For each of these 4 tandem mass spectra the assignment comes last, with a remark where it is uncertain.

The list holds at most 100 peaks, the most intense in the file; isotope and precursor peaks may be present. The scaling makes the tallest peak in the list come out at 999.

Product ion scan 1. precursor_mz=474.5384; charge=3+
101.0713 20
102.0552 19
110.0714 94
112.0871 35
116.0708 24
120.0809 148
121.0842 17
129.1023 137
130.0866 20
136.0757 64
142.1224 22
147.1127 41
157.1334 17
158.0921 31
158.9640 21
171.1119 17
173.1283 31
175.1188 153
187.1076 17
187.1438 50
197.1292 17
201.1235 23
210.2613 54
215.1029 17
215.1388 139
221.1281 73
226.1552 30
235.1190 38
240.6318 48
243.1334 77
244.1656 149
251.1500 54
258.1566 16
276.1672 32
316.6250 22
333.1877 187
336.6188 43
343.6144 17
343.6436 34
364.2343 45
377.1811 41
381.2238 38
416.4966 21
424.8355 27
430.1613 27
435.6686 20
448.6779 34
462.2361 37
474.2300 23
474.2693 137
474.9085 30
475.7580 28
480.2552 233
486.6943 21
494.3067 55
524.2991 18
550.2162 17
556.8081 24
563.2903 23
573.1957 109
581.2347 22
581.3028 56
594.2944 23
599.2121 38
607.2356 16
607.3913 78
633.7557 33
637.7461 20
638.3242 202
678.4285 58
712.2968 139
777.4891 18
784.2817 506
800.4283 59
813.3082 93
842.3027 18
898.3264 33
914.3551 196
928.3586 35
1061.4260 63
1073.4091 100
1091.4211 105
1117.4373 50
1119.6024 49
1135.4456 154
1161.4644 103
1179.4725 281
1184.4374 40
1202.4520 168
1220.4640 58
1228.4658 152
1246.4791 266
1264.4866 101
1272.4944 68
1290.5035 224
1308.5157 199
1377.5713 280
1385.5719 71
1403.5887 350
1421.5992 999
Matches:
  IEYAGPDGTFGTR with a calcium ion in place of two protons (+37.947 Da) (unlocalised) [probable]
Fragment ions: 1421.5992 -> p; 784.2817 -> b7; 1179.4725 -> y11; 480.2552 -> y4; 1290.5035 -> y12-H2O; 638.3242 -> y6; 1308.5157 -> y12; 333.1877 -> y3; 175.1188 -> y1; 120.0809 -> immonium F; 215.1388 -> a2; 1161.4644 -> y11-H2O; 243.1334 -> b2; 136.0757 -> immonium Y; 581.3028 -> y5; 240.6318 -> y4^2+; 112.0871 -> immonium R-NH3; 276.1672 -> y2; 158.0921 -> y1-NH3; 563.2903 -> y5-H2O; 581.2347 -> y11-H2O^2+; 102.0552 -> immonium E; 121.0842 -> immonium F iso1; 258.1566 -> y2-H2O

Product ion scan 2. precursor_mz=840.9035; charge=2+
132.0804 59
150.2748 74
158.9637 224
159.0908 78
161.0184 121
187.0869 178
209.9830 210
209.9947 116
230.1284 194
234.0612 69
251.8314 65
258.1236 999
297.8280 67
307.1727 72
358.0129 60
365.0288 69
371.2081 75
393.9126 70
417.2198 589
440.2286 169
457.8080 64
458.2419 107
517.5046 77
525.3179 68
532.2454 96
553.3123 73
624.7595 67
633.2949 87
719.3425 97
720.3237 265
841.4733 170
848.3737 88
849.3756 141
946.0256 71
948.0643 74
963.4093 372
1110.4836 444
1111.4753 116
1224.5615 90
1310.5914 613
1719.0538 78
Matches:
  AWISLFNESTN(+0.98)AGNR [confident]
Fragment ions: 258.1236 -> b2; 1310.5914 -> y12; 417.2198 -> y4; 1110.4836 -> y10; 963.4093 -> y9; 720.3237 -> y7; 230.1284 -> a2; 440.2286 -> b4-H2O; 849.3756 -> y8; 458.2419 -> b4; 532.2454 -> y5; 633.2949 -> y6; 159.0908 -> immonium W; 371.2081 -> b3; 553.3123 -> b5-H2O

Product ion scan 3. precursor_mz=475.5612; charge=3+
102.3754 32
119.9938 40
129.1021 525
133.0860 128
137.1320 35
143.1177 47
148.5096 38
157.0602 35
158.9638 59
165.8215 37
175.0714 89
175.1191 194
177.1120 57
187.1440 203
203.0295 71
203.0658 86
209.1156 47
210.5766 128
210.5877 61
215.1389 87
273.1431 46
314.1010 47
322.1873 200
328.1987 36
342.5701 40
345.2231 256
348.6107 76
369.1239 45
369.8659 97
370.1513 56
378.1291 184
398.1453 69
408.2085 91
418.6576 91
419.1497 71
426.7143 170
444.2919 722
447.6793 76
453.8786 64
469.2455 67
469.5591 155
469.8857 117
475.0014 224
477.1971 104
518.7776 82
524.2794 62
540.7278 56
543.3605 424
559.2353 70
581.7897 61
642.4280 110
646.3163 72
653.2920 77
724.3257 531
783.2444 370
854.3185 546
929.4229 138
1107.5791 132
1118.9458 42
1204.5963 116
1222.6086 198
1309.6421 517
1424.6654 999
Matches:
  DSDAVEQVVVGLR with a calcium ion in place of two protons (+37.947 Da); the site is not settled [probable]
Fragment ions: 1424.6654 -> p; 444.2919 -> y4; 1309.6421 -> y12; 543.3605 -> y5; 783.2444 -> b7; 345.2231 -> y3; 1222.6086 -> y11; 175.1191 -> y1; 469.5591 -> p-H2O^3+; 1107.5791 -> y10; 469.8857 -> p-NH3^3+; 1204.5963 -> y11-H2O; 642.4280 -> y6; 369.8659 -> y10^3+; 408.2085 -> y11^3+; 175.0714 -> a2; 203.0658 -> b2; 518.7776 -> y9^2+; 646.3163 -> y12-H2O^2+; 469.2455 -> y8^2+; 328.1987 -> y3-NH3

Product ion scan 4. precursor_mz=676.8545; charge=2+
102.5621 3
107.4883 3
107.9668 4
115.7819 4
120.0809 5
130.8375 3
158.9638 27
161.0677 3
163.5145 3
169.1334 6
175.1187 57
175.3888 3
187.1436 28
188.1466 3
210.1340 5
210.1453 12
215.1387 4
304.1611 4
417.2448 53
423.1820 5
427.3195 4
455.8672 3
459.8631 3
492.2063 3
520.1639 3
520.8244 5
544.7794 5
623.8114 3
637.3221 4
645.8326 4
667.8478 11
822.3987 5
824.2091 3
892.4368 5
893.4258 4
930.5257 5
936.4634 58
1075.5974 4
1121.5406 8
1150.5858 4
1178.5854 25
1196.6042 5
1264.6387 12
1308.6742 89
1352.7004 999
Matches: no confident match

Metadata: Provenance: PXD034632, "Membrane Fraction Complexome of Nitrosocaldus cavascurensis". The sample was taken from Candidatus Nitrosocaldus cavascurensis. The study investigates the subunit composition of the archaeal ammonia monooxygenase (AMO) complex using blue-native PAGE complexome profiling of membrane protein complexes. This dataset covers the thermophilic ammonia-oxidizing archaeon Nitrosocaldus cavascurensis, grown as a bioreactor batch culture; selected gel bands from one membrane preparation were analysed by mass spectrometry. Digestion enzyme: trypsin. Mass spectrometer used: Q Exactive HF. Multiply charged fragments may be listed at their singly charged m/z, since the data were charge-deconvoluted.